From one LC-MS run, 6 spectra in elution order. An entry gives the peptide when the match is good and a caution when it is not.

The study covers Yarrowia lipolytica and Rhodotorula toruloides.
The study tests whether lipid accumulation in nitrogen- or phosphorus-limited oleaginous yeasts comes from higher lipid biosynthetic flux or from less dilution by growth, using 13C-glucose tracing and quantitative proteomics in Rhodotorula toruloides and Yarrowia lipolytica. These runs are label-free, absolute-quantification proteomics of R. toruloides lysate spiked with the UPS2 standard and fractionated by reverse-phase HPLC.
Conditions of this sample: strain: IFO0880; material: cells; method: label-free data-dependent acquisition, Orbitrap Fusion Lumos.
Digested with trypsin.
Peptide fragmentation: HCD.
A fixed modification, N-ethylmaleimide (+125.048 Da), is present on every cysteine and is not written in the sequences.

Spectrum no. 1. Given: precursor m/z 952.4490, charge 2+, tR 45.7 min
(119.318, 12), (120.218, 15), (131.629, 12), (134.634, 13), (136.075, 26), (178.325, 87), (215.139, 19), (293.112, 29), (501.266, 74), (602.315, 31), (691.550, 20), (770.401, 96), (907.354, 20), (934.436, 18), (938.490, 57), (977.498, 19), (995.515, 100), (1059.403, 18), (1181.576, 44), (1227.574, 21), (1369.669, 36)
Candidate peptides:
1. ELYESTGEGPAPATPAADK (0.90)
Assignments: 501.266 [y5], 602.315 [y6], 770.401 [y8], 938.490 [y10], 995.515 [y11], 1181.576 [y13], 1369.669 [y15], 977.498 [y11-H2O], 215.139 [a2], 293.112 [int YE], 136.075 [imm(Y)]

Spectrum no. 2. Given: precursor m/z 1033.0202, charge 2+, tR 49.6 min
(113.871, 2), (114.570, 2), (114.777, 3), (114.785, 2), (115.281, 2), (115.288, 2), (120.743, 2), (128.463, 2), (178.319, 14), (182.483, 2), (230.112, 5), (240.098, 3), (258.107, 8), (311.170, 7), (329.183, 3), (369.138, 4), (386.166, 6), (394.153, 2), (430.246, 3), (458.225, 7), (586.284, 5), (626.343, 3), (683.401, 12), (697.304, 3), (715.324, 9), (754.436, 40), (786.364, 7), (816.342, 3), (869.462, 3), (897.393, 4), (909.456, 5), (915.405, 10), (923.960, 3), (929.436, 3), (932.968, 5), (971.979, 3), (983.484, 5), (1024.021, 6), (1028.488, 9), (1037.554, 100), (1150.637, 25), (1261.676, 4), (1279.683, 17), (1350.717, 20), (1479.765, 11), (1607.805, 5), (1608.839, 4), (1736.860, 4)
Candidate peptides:
1. VTQEQEAELPADAPRPWK (0.99)
Assignments: 430.246 [y3], 683.401 [y5], 754.436 [y6], 869.462 [y7], 1037.554 [y9], 1150.637 [y10], 1279.683 [y11], 1350.717 [y12], 1479.765 [y13], 1607.805 [y14], 1736.860 [y15], 932.968 [y16²⁺], 983.484 [y17²⁺], 329.183 [b3], 458.225 [b4], 586.284 [b5], 715.324 [b6], 786.364 [b7], 915.405 [b8], 1028.488 [b9], 1261.676 [y11-H2O], 923.960 [y16-H2O²⁺], 311.170 [b3-H2O], 897.393 [b8-H2O], 1024.021 [precursor-H2O²⁺], 230.112 [int TQ], 240.098 [int QE-H2O], 258.107 [int QE], 386.166 [int QEQ]

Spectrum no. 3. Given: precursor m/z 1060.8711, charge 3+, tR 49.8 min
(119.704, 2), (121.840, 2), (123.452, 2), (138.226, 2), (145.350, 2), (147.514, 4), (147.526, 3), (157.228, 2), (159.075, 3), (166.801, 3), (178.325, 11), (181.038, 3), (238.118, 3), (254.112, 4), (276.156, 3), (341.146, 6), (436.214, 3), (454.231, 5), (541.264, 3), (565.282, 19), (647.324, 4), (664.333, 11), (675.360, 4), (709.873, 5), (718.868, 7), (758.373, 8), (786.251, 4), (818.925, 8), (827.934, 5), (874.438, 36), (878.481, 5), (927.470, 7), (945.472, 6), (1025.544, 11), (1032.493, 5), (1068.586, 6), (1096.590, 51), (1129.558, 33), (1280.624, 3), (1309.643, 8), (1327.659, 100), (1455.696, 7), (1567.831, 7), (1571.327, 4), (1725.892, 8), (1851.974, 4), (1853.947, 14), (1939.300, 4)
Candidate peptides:
1. FAPIRPSNAAAPSSSLSAQPTPSAPSSSNINR (0.90)
Assignments: 874.438 [y8], 945.472 [y9], 1032.493 [y10], 1129.558 [y11], 565.282 [y11²⁺], 1327.659 [y13], 664.333 [y13²⁺], 1025.544 [b10], 1096.590 [b11], 1567.831 [b16], 827.934 [b17²⁺], 1725.892 [b18], 1853.947 [b19], 927.470 [b19²⁺], 1309.643 [y13-H2O], 718.868 [b15-H2O²⁺], 818.925 [b17-H2O²⁺], 1068.586 [a11], 159.075 [int SA], 454.231 [int PTPSA]

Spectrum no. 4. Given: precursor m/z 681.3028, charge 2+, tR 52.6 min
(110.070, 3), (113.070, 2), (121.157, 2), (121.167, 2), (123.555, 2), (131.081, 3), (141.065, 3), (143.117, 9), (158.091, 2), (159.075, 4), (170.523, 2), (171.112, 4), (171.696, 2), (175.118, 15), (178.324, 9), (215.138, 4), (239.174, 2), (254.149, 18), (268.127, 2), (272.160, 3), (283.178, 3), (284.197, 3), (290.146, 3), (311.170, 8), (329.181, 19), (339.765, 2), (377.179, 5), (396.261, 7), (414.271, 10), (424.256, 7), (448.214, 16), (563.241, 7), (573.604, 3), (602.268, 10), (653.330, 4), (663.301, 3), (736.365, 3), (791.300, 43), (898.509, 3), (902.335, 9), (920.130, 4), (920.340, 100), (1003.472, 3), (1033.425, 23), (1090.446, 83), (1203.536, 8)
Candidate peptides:
1. GTLGIECDASDR (0.99)
Assignments: 175.118 [y1], 290.146 [y2], 377.179 [y3], 448.214 [y4], 563.241 [y5], 791.300 [y6], 920.340 [y7], 1033.425 [y8], 1090.446 [y9], 1203.536 [y10], 602.268 [y10²⁺], 159.075 [b2], 272.160 [b3], 329.181 [b4], 158.091 [y1-NH3], 902.335 [y7-H2O], 141.065 [b2-H2O], 254.149 [b3-H2O], 311.170 [b4-H2O], 424.256 [b5-H2O], 131.081 [a2], 143.117 [int LG-CO], 171.112 [int LG], 215.138 [int TL], 284.197 [int LGI]

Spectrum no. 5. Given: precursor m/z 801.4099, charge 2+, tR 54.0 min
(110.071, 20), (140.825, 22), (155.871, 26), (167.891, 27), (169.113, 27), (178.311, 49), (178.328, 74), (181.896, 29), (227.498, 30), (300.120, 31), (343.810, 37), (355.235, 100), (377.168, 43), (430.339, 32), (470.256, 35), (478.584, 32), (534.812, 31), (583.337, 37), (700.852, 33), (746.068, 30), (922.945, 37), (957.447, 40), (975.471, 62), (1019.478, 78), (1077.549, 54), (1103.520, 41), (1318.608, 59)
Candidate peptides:
1. VAIADLSDQALENSR (0.90)
Assignments: 1019.478 [y9], 1318.608 [y12], 355.235 [b4], 470.256 [b5], 583.337 [b6]

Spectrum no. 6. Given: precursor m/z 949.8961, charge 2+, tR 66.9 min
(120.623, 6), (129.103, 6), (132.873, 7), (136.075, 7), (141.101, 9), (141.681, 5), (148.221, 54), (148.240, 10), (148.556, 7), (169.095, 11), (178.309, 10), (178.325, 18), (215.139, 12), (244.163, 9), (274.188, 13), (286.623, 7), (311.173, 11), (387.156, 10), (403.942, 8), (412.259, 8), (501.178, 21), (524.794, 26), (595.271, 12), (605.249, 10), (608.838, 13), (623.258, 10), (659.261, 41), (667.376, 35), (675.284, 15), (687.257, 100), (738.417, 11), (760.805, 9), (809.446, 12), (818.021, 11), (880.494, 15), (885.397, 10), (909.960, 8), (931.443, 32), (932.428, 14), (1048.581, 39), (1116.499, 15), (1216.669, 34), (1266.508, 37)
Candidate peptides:
1. AGEEFVFSDACAQDER (0.60)
Assignments: 1266.508 [y10], 387.156 [b4]